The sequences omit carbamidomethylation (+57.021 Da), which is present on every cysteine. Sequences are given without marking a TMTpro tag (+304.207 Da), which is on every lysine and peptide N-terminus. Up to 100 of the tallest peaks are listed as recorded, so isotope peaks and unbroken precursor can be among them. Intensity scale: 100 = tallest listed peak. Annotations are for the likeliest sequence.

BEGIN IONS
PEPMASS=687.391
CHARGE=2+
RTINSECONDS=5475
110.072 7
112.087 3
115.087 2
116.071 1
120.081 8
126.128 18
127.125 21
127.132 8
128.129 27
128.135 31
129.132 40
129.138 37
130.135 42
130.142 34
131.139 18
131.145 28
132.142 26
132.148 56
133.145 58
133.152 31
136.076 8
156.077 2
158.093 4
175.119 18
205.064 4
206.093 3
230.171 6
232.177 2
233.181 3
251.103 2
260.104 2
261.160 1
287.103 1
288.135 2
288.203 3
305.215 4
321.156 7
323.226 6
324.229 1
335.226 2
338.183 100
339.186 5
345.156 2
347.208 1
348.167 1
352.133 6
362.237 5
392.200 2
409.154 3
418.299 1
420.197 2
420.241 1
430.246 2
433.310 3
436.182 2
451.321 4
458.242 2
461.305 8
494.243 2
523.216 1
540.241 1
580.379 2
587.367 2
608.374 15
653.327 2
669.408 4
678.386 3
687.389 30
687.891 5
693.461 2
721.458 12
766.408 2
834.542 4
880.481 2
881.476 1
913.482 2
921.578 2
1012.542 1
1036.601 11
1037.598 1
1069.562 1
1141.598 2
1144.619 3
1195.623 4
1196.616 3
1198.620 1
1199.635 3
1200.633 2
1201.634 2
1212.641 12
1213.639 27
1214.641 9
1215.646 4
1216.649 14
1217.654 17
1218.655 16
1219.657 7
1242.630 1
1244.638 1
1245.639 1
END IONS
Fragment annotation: y1 +R at 175.119; y2 +Y at 338.183; y4 +SD at 540.241; y5 +L at 653.327; y6 +L at 766.408; y7 +F at 913.482; y8 +V at 1012.542; b1 +G at 362.237; b2 +V at 461.305; b3 +F at 608.374; b4 +L at 721.458; b5 +L at 834.542; b6 +S at 921.578; b7 +D at 1036.601; y1-NH3 at 158.093; y2-NH3 at 321.156; y3-NH3 at 436.182; y4-NH3 at 523.216; a2 at 433.310; a3 at 580.379; a4 at 693.461; parent-H2O++ at 678.386; parent++ at 687.389; internal FL at 261.160; imm R-NH3 at 112.087; imm F at 120.081; imm Y at 136.076; tag ion at 305.215; reporter ion at 126.128; reporter ion at 127.125; reporter ion at 127.132; reporter ion at 128.129; reporter ion at 128.135; reporter ion at 129.132; reporter ion at 129.138; reporter ion at 130.135; reporter ion at 130.142; reporter ion at 131.139; reporter ion at 131.145; reporter ion at 132.142; reporter ion at 132.148; reporter ion at 133.145; reporter ion at 133.152; y2 isotope at 339.186; parent++ isotope at 687.891; b7 isotope at 1037.598
Possible sequences:
  GVFLLSDYR - 99%
Mods: only the fixed ones
Explained intensity: 77%
Backbone bonds with an ion: 8 of 8
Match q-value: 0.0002
From protein: E3 ubiquitin-protein ligase CHFR (CHFR, Q96EP1)
Position in protein: 585-593
Taxon: Homo sapiens
Measured neutral mass: 1372.767 Da

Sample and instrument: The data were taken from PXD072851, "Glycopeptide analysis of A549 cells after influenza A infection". Conditions of this sample: organism: Homo sapiens; influenza A virus; strain: A549; material: cells; fraction: F13. The proteins had been digested by trypsin. Fragmentation method: HCD.